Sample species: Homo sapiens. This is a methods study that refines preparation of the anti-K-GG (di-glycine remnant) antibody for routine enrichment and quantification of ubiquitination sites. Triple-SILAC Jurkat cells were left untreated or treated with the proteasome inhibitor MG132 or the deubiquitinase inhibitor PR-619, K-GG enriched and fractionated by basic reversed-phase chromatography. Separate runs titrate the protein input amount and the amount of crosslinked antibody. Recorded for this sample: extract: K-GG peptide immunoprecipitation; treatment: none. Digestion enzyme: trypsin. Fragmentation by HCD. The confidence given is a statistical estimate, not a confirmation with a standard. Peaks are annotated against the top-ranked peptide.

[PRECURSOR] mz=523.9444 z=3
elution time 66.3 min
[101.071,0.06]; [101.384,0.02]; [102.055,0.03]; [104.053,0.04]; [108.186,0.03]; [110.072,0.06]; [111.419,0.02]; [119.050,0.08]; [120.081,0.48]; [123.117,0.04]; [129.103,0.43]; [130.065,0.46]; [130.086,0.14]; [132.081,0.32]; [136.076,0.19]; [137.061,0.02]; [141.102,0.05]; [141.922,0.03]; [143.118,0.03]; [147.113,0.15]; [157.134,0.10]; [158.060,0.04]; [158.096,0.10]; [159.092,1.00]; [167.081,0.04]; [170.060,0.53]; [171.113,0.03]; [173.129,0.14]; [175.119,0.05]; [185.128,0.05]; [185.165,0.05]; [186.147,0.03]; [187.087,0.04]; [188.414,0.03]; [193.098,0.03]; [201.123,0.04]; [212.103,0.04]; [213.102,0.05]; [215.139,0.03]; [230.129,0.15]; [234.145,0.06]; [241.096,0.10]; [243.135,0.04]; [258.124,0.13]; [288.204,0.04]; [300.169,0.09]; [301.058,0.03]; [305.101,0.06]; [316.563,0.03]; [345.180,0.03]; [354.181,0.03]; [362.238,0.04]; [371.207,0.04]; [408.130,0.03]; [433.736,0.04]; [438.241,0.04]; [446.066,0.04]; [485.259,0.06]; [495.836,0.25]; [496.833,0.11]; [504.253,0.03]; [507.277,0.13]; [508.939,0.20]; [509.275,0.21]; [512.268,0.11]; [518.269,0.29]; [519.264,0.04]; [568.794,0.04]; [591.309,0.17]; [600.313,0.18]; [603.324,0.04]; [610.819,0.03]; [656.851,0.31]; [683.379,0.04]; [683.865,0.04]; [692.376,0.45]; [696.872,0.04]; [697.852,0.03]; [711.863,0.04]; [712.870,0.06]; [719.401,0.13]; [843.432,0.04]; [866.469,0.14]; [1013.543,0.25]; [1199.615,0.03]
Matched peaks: 147.113 [y1 +K], 234.145 [y2 +S], 362.238 [y3 +K], 591.309 [y5 +ND], 719.401 [y6 +K], 866.469 [y7 +F], 433.736 [y7^2], 1013.543 [y8 +F], 507.277 [y8^2], 1199.615 [y9 +W], 600.313 [y9^2], 656.851 [y10^2 +L], 438.241 [y10^3], 692.376 [y11^2 +A], 258.124 [b2 +WA], 371.207 [b3 +L], 129.103 [y1-18], 130.086 [y1-17], 683.379 [y11-18^2], 683.865 [y11-17^2], 230.129 [a2], 518.269 [precursor-17^3], 157.134 [internal-AL-28], 185.128 [internal-AL], 300.169 [internal-LW], 120.081 [F immonium], 159.092 [W immonium]
ID: WALWFFKNDKSK
Reliability: 0.99
Lower-ranked matches: n/a
Chemical formula: C78H108N18O17
Monoisotopic mass: 1568.8140 Da
Protein match: Eukaryotic translation initiation factor 4E (EIF4E, P06730)
Protein positions: 43-54
Protein's organism: Homo sapiens